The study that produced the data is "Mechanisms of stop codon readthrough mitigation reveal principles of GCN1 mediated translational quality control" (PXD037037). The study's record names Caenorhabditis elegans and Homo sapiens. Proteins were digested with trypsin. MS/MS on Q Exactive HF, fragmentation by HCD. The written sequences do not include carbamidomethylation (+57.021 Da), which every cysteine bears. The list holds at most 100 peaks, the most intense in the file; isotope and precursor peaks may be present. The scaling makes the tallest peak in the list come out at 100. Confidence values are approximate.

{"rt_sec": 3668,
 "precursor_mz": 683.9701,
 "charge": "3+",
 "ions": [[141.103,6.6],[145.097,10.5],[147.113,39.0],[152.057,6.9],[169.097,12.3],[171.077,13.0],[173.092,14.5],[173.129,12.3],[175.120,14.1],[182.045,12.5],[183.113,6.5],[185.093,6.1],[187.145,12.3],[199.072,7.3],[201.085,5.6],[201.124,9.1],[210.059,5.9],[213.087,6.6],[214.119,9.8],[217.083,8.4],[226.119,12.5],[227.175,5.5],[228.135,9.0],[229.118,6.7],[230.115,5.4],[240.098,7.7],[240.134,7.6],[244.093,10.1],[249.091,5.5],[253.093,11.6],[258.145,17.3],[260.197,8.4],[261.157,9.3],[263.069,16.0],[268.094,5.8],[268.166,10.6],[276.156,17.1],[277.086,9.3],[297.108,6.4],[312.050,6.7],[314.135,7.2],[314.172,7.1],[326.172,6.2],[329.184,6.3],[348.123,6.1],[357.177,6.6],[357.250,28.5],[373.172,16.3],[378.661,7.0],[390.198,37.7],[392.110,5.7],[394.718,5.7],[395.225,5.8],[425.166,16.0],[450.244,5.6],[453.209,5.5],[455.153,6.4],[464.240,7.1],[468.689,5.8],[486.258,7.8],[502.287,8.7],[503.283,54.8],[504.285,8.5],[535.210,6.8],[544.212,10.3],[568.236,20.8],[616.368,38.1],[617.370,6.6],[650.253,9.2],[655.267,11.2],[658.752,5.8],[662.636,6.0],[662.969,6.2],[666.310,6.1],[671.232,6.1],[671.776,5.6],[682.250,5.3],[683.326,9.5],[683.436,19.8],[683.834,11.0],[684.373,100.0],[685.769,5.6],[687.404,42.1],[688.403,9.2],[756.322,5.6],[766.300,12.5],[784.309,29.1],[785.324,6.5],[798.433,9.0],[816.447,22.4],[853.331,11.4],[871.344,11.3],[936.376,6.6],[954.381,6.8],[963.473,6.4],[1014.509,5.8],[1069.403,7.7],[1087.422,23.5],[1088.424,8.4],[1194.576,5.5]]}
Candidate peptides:
- LSDHDSESTDM(ox)EAILNEK | 99%
Modifications: oxidation on M11
Chemical formula: C82H132N22O37S
Calculated monoisotopic mass: 2048.8844 Da
Precursor mass error: +2.0 ppm
Explained intensity: 57%
Backbone bonds with an ion: 14 of 17
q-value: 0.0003
Protein's organism: Caenorhabditis elegans
Residues the ladder does not order: L1-S2, D3-H4, T9-D10
Assigned peaks: [(147.11, "y_1"), (173.09, "internal-EA-CO"), (173.13, "a_2"), (183.11, "b_2-H2O"), (199.07, "internal-SE-H2O"), (201.09, "internal-EA"), (201.12, "b_2"), (217.08, "internal-SE"), (227.18, "internal-IL"), (228.14, "internal-LN"), (244.09, "internal-NE"), (249.09, "internal-M(ox)E-CO"), (253.09, "internal-DH"), (258.15, "y_2-H2O"), (263.07, "internal-DM(ox)"), (276.16, "y_2"), (277.09, "internal-M(ox)E"), (314.17, "internal-EAI"), (348.12, "internal-M(ox)EA"), (357.18, "internal-LNE"), (373.17, "y_3-NH3"), (390.20, "y_3"), (392.11, "internal-DM(ox)E"), (453.21, "b_4"), (455.15, "internal-SDHD"), (486.26, "y_4-NH3"), (503.28, "y_4"), (504.29, "y_4+i"), (535.21, "b_10-H2O(2+)"), (544.21, "b_10(2+)"), (568.24, "b_5"), (616.37, "y_5"), (617.37, "y_5+i"), (655.27, "b_6"), (662.64, "precursor-CH4SO(3+)"), (662.97, "precursor-CH4SO(3+)+i"), (682.25, "b_12(2+)"), (687.40, "y_6"), (688.40, "y_6+i"), (756.32, "a_7"), (766.30, "b_7-H2O"), (784.31, "b_7"), (798.43, "y_7-H2O"), (816.45, "y_7"), (853.33, "b_8-H2O"), (871.34, "b_8"), (954.38, "b_9-H2O"), (963.47, "y_8"), (1014.51, "y_9-CH4SO"), (1069.40, "b_10-H2O"), (1087.42, "b_10"), (1088.42, "b_10+i")]